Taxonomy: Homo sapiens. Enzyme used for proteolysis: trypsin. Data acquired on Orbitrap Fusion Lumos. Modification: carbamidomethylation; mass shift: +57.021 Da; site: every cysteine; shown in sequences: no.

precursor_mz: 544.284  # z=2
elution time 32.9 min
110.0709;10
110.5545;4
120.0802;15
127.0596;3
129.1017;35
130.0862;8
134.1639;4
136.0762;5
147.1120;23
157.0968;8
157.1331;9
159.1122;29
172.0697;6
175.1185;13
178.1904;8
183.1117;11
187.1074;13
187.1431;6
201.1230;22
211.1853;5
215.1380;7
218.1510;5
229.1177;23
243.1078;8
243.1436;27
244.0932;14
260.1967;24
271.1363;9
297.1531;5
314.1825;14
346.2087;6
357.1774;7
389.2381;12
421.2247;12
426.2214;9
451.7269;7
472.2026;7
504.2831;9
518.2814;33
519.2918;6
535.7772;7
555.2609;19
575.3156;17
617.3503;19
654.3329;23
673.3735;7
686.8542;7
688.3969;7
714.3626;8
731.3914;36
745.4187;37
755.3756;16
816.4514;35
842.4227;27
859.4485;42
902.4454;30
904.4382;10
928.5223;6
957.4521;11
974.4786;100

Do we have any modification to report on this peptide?
No, there is none to report.

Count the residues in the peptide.
Number of residues: 9.

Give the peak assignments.
* 147.11 = y1
* 260.20 = y2
* 389.24 = y3
* 518.28 = y4
* 617.35 = y5
* 731.39 = y6
* 859.45 = y7
* 974.48 = y8
* 229.12 = b2
* 357.18 = b3
* 129.10 = y1-H2O
* 130.09 = y1-NH3
* 714.36 = y6-NH3
* 842.42 = y7-NH3
* 421.22 = y7-H2O²⁺
* 957.45 = y8-NH3
* 201.12 = a2
* 535.78 = precursor-NH3²⁺
* 243.11 = int. QN
* 244.09 = int. DQ
* 472.20 = int. NVEE

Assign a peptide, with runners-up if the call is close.
IDQNVEELK [very strong, 99%]

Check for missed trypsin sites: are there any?
There are none.

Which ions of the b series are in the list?
b2 and b3.

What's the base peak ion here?
mz=974.4786; ion=y8; description=the last 8 residues (DQNVEELK), charge 1+

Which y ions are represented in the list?
y1, y2, y3, y4, y5, y6, y7 and y8.